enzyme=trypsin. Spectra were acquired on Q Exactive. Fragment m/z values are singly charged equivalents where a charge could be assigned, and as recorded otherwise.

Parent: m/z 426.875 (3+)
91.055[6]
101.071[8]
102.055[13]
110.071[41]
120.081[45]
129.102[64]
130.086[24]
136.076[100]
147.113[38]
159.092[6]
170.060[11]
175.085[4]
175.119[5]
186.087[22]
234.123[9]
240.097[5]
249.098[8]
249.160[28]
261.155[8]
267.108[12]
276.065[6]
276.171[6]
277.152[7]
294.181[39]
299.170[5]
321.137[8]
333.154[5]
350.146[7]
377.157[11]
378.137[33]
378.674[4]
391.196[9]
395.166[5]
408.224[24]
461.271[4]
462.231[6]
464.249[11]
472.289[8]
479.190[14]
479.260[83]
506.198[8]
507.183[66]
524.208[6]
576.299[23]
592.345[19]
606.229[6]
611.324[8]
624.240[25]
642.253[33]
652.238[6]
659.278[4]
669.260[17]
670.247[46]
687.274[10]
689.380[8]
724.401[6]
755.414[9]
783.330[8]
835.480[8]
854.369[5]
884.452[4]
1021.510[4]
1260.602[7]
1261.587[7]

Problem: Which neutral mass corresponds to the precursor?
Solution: Applying (m/z − 1.00728) × 3 yields 1277.603 Da.

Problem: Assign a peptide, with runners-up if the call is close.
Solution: QEHEYIANFK - 99%

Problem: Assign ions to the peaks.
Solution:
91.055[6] [?]
101.071[8] [a1+]
102.055[13] [Imm-E]
110.071[41] [Imm-H]
120.081[45] [Imm-F]
129.102[64] [y1-H2O+]
130.086[24] [y1-NH3+]
136.076[100] [Imm-Y]
147.113[38] [y1+]
159.092[6] [?]
170.060[11] [?]
175.085[4] [?]
175.119[5] [?]
186.087[22] [int(AN)]
234.123[9] [?]
240.097[5] [b2-H2O+]
249.098[8] [int(EH-H2O)]
249.160[28] [?]
261.155[8] [?]
267.108[12] [int(EH)]
276.065[6] [?]
276.171[6] [y2-H2O+]
277.152[7] [y2-NH3+]
294.181[39] [y2+]
299.170[5] [int(IAN)]
321.137[8] [?]
333.154[5] [int(ANF)]
350.146[7] [?]
377.157[11] [b3-H2O+]
378.137[33] [b3-NH3+]
378.674[4] [?]
391.196[9] [y3-NH3+]
395.166[5] [b3+]
408.224[24] [y3+]
461.271[4] [?]
462.231[6] [y4-NH3+]
464.249[11] [?]
472.289[8] [?]
479.190[14] [?]
479.260[83] [y4+]
506.198[8] [b4-H2O+]
507.183[66] [b4-NH3+]
524.208[6] [b4+]
576.299[23] [?]
592.345[19] [y5+]
606.229[6] [?]
611.324[8] [?]
624.240[25] [?]
642.253[33] [?]
652.238[6] [?]
659.278[4] [a5+]
669.260[17] [b5-H2O+]
670.247[46] [b5-NH3+]
687.274[10] [b5+]
689.380[8] [?]
724.401[6] [?]
755.414[9] [y6+]
783.330[8] [b6-NH3+]
835.480[8] [?]
854.369[5] [b7-NH3+]
884.452[4] [y7+]
1021.510[4] [y8+]
1260.602[7] [?]
1261.587[7] [?]